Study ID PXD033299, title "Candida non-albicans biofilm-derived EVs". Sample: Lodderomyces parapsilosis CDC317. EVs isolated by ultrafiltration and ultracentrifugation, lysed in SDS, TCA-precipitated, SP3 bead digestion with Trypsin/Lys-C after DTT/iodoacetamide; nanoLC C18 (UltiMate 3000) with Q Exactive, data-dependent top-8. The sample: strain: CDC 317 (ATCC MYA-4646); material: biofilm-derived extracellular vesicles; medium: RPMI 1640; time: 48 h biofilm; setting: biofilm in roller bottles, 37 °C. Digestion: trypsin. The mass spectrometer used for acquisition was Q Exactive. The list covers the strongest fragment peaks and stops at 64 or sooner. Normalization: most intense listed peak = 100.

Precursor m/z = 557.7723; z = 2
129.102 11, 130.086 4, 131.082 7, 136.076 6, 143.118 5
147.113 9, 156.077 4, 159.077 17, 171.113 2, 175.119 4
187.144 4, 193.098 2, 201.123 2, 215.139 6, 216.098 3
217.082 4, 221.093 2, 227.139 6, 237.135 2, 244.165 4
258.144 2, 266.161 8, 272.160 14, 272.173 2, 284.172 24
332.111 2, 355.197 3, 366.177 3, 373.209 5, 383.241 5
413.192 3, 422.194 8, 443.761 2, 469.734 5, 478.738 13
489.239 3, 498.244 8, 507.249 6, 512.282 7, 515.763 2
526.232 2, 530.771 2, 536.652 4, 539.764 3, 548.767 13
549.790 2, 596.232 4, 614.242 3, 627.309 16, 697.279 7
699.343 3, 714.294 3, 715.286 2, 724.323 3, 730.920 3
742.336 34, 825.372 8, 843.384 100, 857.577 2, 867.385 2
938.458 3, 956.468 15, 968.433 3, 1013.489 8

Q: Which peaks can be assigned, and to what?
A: 147.113 is y1 +K, 284.172 is y2 +H, 383.241 is y3 +V, 512.282 is y4 +E, 627.309 is y5 +D, 742.336 is y6 +D, 843.384 is y7 +T, 422.194 is y7²⁺, 956.468 is y8 +L, 478.738 is y8²⁺, 1013.489 is y9 +G, 507.249 is y9²⁺, 159.077 is b2 +TG, 272.160 is b3 +L, 373.209 is b4 +T, 968.433 is b9, 129.102 is y1-H2O, 130.086 is y1-NH3, 266.161 is y2-H2O, 724.323 is y6-H2O, 825.372 is y7-H2O, 413.192 is y7-H2O²⁺, 938.458 is y8-H2O, 469.734 is y8-H2O²⁺, 498.244 is y9-H2O²⁺, 355.197 is b4-H2O, 714.294 is b7-H2O, 131.082 is a2, 244.165 is a3, 548.767 is prec-H2O²⁺, 143.118 is int GL-CO, 171.113 is int GL, 187.144 is int LT-CO, 215.139 is int LT, 217.082 is int TD, 237.135 is int VH, 332.111 is int TDD, 366.177 is int EVH

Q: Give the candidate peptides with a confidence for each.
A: TGLTDDEVHK
Estimated confidence: almost certain, 99%

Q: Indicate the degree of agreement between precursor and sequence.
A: Referenced to the computed m/z of 557.7724, the error is -0.2 ppm.

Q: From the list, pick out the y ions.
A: y1, y2, y3, y4, y5, y6, y7, y8 and y9.

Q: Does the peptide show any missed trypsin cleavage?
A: Zero missed sites.

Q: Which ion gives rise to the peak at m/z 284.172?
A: The signal at m/z 284.172 is annotated y2: the last 2 residues (HK), charge 1+.